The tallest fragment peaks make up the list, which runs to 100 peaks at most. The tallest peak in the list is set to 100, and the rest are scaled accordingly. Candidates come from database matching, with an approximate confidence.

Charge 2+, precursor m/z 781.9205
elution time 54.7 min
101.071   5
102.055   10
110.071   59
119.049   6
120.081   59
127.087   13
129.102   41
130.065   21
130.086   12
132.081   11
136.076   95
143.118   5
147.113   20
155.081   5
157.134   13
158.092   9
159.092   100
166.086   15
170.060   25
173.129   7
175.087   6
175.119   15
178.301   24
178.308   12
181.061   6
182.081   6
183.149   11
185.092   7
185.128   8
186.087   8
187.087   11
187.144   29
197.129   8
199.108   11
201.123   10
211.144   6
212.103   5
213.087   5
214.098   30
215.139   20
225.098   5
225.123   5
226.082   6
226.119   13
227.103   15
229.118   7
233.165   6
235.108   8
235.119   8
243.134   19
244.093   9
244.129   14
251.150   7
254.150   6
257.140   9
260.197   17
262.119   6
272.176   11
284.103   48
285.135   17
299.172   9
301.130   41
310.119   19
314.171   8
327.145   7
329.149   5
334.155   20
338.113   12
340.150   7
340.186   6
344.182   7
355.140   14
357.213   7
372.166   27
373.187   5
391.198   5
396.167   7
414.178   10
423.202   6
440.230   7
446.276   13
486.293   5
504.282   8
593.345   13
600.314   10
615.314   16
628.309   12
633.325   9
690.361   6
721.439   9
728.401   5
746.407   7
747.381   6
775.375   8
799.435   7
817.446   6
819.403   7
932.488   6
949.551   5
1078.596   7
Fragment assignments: 102.055 Imm-E | 120.081 Imm-F | 129.102 y1-H2O | 130.086 y1-NH3 | 147.113 y1 | 159.092 Imm-W | 260.197 y2 | 284.103 b2-NH3 | 299.172 internal-NAI | 301.130 b2 | 314.171 internal-AIE | 355.140 b3-NH3 | 357.213 internal-LDK | 372.166 b3 | 391.198 internal-DKF | 446.276 y3 | 504.282 internal-LDKF | 593.345 y4 | 721.439 y5 | 949.551 y7 | 1078.596 y8
Best candidate: WNAIELDKFWIK (99%)
Modified residues: none
Explained intensity: 34%
Order not shown by the fragments: W1-N2, L6-D7

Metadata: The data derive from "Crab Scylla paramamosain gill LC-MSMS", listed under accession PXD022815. Taxonomy: Scylla paramamosain. The proteins were cleaved with trypsin. Setup: Orbitrap Fusion Lumos, HCD.